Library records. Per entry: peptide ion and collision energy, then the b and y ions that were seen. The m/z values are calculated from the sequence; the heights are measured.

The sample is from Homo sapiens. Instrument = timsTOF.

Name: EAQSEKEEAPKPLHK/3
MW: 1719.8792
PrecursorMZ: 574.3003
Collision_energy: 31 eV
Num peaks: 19
329.15 46 b3
360.23 61 y6++
494.31 62 y4
524.79 77 y9++
545.22 64 b5
550.25 50 b10++
588.84 88 y10++
614.30 57 b11++
622.40 58 y5
653.36 96 y11++
696.88 91 y12++
719.46 60 y6
760.91 100 y13++
790.49 34 y7
796.43 47 y14++
802.36 36 b7
931.40 46 b8
1002.44 27 b9
1048.58 28 y9

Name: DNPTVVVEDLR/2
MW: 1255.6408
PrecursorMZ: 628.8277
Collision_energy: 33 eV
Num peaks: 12
288.20 56 y2
403.23 45 y3
428.18 46 b4
527.25 89 b5
532.27 70 y4
626.31 28 b6
631.34 100 y5
730.41 46 y6
829.48 37 y7
930.53 48 y8
1027.58 39 y9
1082.54 33 b10

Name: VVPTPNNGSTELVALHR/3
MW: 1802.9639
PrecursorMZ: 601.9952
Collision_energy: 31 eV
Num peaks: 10
425.26 29 y3
494.30 48 b5
496.30 59 y4
595.37 33 y5
655.84 66 y12++
704.37 100 y13++
708.45 42 y6
803.42 58 y15++
938.54 20 y8
1407.73 30 y13